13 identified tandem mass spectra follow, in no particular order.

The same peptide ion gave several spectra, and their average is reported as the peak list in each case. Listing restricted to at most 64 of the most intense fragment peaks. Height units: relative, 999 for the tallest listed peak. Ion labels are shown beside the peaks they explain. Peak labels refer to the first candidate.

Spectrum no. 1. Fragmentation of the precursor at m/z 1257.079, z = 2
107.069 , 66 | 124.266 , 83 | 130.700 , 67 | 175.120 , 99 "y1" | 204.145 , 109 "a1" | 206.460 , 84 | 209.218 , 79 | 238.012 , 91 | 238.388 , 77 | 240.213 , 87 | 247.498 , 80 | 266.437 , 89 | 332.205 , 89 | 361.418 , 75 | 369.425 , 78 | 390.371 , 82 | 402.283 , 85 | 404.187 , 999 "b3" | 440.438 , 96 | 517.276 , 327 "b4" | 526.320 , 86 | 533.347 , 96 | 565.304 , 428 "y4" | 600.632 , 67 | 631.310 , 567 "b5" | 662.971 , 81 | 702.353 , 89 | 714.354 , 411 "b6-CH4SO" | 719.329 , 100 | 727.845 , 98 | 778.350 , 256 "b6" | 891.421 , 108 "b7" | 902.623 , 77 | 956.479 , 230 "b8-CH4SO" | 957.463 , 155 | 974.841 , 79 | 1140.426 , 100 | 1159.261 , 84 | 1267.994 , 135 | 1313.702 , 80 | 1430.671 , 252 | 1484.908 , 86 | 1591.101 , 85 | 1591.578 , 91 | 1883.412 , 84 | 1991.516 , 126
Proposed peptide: [iTRAQ4plex]-SGDINM[Oxidation]IEPNNNIM[Oxidation]NDNIYR - strong, 90%

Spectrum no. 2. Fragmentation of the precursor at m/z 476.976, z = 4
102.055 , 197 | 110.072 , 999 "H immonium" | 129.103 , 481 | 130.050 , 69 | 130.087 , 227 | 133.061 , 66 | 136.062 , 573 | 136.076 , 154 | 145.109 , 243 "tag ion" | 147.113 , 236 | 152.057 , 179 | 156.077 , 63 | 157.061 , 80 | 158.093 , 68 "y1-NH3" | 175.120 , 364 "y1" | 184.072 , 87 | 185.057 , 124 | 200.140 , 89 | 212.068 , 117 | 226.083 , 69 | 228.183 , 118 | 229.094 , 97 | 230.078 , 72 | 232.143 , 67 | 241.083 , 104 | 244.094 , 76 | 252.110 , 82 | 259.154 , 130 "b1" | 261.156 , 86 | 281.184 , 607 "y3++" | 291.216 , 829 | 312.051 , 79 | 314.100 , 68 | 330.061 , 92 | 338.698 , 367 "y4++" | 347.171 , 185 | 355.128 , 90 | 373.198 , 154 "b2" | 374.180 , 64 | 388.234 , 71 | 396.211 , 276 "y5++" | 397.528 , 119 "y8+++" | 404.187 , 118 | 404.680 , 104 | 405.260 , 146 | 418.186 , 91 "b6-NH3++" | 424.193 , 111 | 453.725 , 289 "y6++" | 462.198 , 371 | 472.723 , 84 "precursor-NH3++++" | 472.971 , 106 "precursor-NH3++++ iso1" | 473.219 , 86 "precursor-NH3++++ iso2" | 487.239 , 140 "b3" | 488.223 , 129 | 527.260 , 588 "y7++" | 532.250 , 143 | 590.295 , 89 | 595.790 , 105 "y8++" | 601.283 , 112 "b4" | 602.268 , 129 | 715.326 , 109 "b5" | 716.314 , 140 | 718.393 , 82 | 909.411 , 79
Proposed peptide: [iTRAQ4plex]-NNNNNHFDDDNK[iTRAQ4plex]R - very strong, 99%

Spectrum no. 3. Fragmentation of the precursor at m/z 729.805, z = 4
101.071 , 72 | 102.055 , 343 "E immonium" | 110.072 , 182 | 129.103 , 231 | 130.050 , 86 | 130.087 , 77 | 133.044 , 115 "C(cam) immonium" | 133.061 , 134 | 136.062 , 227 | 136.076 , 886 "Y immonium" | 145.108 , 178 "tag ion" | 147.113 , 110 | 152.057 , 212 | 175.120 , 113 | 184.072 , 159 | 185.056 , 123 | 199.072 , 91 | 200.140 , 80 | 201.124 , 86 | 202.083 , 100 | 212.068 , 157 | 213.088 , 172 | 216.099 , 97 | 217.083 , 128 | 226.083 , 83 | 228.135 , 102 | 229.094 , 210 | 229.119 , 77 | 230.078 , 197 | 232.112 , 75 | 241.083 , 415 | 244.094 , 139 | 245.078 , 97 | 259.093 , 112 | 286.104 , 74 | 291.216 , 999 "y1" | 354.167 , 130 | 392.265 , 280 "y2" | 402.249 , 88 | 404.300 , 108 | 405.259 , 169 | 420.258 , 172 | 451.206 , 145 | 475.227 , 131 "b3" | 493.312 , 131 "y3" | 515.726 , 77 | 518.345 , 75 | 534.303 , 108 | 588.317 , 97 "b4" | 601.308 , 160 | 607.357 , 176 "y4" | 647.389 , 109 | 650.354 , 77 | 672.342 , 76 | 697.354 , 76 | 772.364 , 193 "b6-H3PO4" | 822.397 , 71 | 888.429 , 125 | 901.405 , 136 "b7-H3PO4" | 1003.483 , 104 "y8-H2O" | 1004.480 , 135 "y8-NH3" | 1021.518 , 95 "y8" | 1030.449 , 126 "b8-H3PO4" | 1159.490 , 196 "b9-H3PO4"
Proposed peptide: [iTRAQ4plex]-SENIS[Phospho]DEEEYTDC[Carbamidomethyl]VGNNENTTK[iTRAQ4plex] - very strong, 99%

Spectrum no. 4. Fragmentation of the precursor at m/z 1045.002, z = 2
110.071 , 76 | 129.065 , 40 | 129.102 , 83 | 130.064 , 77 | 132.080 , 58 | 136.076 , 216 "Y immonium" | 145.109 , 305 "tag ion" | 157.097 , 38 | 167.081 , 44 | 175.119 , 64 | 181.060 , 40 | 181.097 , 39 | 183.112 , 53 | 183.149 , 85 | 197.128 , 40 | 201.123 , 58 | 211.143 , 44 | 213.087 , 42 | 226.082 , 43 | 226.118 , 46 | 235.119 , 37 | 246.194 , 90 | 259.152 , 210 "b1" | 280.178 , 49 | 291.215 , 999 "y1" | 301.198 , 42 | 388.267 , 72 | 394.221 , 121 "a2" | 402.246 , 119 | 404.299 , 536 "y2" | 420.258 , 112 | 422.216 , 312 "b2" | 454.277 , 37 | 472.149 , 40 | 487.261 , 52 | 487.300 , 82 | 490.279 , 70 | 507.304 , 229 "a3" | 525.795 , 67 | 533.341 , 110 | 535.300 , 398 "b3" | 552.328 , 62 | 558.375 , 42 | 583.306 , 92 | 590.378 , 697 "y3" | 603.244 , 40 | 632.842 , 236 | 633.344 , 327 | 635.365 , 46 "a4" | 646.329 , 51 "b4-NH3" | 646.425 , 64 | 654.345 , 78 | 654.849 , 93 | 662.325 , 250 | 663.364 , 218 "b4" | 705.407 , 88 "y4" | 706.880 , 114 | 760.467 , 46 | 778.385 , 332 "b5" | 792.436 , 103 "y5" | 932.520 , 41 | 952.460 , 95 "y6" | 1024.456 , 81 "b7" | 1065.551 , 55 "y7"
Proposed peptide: [iTRAQ4plex]-NYIQDMDIC[Carbamidomethyl]SDWLK[iTRAQ4plex] - very strong, 99%

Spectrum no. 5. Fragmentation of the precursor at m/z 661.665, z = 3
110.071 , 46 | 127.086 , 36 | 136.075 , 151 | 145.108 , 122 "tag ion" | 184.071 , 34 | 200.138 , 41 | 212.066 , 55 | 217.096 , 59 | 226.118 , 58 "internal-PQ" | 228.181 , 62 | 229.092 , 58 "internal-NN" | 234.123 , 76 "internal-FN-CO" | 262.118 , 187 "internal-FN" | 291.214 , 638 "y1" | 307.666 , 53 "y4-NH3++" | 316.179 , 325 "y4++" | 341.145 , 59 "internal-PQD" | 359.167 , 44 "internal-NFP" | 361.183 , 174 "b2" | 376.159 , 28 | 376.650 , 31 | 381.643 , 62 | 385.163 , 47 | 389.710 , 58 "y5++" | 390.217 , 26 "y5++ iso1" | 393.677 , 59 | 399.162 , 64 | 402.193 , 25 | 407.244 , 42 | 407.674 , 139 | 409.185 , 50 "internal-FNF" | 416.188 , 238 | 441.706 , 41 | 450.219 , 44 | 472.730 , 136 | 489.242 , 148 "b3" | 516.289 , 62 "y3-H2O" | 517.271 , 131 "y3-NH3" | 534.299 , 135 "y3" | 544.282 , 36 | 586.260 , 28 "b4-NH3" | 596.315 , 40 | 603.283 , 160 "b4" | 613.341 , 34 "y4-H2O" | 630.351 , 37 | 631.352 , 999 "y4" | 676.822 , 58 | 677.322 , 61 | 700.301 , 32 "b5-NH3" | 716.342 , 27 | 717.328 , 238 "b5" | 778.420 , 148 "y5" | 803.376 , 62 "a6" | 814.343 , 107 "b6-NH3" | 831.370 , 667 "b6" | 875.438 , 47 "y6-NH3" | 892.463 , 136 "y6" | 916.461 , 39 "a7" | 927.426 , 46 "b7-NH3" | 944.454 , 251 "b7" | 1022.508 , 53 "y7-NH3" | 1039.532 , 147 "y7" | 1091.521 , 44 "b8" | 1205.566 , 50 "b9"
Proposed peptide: [iTRAQ4plex]-TDQNNNIFNFPQDK[iTRAQ4plex] - very strong, 99%

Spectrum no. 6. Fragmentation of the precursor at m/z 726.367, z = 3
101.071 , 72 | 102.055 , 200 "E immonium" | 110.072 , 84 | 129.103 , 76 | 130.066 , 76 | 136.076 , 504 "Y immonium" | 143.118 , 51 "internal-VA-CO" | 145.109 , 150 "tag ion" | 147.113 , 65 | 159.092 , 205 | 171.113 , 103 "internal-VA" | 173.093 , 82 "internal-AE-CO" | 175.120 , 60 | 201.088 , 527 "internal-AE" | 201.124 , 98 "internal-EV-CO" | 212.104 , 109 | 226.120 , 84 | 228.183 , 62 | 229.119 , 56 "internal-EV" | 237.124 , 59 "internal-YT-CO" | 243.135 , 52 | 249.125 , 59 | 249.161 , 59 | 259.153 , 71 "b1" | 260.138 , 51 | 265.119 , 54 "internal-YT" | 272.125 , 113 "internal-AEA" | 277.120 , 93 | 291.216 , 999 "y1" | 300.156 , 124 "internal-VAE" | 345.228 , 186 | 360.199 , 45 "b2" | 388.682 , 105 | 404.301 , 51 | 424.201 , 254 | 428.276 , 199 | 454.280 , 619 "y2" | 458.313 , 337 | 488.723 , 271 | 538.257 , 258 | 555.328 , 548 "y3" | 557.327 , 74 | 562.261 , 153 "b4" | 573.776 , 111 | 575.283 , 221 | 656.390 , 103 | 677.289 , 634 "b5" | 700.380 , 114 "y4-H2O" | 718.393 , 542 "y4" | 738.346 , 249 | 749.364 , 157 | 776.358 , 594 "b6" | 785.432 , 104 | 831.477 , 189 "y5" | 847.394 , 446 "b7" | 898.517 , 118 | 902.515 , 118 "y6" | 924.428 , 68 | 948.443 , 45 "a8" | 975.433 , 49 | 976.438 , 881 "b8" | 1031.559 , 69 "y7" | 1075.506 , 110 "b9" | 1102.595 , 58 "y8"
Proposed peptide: [iTRAQ4plex]-NTSDDVAEVAEALYTYK[iTRAQ4plex] - very strong, 99%

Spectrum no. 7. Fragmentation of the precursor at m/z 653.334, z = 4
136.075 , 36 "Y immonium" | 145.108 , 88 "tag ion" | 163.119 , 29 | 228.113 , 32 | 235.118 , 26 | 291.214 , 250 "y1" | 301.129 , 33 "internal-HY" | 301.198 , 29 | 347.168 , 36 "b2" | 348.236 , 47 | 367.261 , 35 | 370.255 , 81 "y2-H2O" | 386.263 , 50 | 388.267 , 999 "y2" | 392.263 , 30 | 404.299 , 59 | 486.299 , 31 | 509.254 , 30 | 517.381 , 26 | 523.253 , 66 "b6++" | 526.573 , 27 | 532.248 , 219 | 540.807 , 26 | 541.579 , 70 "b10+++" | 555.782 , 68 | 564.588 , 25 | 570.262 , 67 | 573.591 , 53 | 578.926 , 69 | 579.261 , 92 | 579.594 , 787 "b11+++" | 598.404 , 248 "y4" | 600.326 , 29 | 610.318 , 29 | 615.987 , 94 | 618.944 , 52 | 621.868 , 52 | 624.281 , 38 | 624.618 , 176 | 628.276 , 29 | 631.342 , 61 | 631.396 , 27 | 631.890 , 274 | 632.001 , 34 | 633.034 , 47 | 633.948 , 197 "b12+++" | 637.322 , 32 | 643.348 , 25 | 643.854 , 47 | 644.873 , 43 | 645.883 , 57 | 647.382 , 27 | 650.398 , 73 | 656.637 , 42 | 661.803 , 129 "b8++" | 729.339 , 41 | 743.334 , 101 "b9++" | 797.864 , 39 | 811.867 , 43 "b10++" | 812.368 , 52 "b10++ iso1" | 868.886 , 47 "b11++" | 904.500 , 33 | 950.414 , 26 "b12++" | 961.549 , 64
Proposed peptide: [iTRAQ4plex]-SDK[iTRAQ4plex]C[Carbamidomethyl]EHYNYHNYIPIPK[iTRAQ4plex] - very strong, 99%

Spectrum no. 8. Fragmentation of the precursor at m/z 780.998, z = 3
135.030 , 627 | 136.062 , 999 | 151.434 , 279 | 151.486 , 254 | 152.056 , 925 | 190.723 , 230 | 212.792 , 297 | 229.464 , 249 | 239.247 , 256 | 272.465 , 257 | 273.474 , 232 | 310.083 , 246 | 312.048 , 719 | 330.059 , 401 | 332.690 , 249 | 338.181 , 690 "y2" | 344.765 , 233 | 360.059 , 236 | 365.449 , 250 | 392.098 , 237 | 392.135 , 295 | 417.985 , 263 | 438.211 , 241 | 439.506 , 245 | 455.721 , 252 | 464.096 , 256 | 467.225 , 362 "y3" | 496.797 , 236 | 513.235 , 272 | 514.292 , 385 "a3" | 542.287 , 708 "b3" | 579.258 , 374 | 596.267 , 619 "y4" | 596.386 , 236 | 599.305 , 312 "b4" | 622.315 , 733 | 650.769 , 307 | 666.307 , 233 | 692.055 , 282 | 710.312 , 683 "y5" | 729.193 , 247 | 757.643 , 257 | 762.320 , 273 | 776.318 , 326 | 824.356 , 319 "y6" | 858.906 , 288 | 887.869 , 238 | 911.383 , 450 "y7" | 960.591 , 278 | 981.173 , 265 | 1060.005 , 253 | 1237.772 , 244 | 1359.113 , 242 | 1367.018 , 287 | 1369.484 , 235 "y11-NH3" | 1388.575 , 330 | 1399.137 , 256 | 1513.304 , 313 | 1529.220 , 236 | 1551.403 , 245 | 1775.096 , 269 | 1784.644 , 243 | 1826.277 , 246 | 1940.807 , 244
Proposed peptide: [iTRAQ4plex]-M[Oxidation]LHGQNNSNC[Carbamidomethyl]NSNNEEYR - very strong, 99%

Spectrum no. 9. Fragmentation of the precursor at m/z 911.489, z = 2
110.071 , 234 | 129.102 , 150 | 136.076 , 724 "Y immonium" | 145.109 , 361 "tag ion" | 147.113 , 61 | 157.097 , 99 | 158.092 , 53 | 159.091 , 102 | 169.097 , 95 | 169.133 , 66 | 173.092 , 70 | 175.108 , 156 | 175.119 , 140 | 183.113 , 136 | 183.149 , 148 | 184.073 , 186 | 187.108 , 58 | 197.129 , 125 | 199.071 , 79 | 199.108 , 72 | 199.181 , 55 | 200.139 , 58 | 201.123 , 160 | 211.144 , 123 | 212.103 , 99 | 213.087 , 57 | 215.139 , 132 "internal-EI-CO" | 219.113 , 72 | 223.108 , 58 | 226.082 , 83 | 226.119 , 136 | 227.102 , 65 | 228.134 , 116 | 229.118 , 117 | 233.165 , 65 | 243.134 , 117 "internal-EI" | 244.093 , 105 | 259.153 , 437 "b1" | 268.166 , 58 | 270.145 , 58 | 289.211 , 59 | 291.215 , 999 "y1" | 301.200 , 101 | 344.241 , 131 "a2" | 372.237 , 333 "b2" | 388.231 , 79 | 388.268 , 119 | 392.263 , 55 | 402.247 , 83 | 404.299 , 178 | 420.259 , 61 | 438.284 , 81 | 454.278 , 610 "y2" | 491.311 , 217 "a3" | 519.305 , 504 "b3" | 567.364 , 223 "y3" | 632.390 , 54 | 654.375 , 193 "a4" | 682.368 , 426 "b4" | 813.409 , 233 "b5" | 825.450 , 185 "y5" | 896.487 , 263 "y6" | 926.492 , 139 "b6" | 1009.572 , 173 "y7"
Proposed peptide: [iTRAQ4plex]-NIFYMLAEEIYK[iTRAQ4plex] - very strong, 99%

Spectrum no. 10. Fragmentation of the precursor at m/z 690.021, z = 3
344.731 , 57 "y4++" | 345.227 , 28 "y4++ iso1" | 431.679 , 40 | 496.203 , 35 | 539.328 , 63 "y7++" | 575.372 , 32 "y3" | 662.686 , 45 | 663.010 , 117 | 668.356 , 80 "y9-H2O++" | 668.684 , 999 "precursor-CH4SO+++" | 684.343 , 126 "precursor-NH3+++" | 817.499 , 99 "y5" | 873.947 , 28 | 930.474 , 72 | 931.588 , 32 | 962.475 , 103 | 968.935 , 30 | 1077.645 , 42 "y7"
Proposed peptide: [iTRAQ4plex]-NNNNNM[Oxidation]EFIEIQK[iTRAQ4plex]R - strong, 90%

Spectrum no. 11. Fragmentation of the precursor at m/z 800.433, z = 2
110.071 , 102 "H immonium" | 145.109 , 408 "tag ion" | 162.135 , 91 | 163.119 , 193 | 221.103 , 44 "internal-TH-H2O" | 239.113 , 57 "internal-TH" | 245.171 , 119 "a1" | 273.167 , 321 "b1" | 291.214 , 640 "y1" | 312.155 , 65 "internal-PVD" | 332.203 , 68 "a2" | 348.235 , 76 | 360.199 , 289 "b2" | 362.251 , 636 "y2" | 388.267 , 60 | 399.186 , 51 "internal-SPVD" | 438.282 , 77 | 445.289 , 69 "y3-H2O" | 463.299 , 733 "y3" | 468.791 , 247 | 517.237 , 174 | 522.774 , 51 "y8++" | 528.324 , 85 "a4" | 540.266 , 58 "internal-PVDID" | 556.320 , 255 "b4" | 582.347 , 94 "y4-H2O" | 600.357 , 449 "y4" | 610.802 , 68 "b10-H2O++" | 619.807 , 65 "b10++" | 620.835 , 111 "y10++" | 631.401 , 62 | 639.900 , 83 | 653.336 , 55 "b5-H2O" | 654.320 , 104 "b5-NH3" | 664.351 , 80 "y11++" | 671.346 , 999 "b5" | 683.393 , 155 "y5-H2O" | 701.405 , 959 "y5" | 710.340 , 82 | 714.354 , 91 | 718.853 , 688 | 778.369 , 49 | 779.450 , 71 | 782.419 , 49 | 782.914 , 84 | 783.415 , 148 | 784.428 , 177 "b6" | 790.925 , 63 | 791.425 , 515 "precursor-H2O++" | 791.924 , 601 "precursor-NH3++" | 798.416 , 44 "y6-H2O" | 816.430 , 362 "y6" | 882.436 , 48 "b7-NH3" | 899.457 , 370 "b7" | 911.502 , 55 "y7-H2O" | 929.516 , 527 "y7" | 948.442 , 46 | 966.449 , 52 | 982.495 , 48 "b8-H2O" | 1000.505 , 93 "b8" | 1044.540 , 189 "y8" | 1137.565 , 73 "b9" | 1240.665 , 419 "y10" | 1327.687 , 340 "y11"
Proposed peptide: [iTRAQ4plex]-QSPVDIDTHTAK[iTRAQ4plex] - very strong, 99%

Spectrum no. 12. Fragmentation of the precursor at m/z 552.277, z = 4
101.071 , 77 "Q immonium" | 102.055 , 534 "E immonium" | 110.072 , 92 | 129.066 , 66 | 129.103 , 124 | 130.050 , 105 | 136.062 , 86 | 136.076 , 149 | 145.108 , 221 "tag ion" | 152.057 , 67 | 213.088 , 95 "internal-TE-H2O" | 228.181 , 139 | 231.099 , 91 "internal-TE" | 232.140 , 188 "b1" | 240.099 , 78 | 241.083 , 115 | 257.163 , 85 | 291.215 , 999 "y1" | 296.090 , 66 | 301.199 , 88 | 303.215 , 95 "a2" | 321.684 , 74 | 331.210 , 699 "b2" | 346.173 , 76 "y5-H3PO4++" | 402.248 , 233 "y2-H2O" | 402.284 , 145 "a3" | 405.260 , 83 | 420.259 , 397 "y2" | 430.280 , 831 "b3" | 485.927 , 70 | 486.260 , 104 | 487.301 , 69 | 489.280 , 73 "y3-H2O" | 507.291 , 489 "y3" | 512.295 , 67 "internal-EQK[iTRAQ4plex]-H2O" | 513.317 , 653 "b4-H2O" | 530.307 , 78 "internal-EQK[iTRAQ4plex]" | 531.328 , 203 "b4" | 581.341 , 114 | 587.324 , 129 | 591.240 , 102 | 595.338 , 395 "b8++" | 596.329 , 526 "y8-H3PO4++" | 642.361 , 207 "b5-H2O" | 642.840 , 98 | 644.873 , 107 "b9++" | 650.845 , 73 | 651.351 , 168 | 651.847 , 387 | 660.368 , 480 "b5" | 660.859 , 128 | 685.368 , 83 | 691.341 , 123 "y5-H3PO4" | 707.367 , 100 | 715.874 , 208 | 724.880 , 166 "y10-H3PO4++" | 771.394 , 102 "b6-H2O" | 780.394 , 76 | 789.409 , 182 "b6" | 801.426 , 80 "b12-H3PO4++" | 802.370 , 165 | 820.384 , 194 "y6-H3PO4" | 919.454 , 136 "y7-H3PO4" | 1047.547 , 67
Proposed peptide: [iTRAQ4plex]-SVVTEEQK[iTRAQ4plex]VES[Phospho]DSEK[iTRAQ4plex] - strong, 90%; or [iTRAQ4plex]-SVVTEEQK[iTRAQ4plex]VESDS[Phospho]EK[iTRAQ4plex] - very weak, 10%
The peaks do not settle the modification site.

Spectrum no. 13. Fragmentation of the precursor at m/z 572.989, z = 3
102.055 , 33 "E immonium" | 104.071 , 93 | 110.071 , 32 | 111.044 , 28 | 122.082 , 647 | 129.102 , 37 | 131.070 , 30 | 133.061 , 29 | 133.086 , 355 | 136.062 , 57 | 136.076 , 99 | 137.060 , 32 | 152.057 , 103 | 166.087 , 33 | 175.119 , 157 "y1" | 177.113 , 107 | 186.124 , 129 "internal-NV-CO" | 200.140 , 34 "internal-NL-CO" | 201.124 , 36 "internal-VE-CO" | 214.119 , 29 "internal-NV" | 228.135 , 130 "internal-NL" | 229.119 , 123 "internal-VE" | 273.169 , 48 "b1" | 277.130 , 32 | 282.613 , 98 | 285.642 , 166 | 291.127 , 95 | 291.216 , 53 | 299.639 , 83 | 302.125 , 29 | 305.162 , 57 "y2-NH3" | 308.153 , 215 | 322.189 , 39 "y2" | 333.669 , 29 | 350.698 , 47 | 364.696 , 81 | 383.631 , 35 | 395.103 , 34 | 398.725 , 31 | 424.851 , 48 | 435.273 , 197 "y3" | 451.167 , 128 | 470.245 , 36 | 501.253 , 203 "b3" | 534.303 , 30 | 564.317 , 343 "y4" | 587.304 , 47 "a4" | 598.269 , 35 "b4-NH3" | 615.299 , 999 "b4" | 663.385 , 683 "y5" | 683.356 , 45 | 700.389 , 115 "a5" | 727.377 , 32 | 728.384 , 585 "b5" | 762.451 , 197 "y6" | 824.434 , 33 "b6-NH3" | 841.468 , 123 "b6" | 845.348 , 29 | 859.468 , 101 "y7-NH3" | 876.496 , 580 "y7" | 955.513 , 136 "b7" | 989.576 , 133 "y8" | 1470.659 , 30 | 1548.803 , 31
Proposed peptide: [iTRAQ4plex]-QNNNLLNVVEIFR - very strong, 99%

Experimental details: Biological source: Plasmodium falciparum. Fragmentation was carried out by HCD.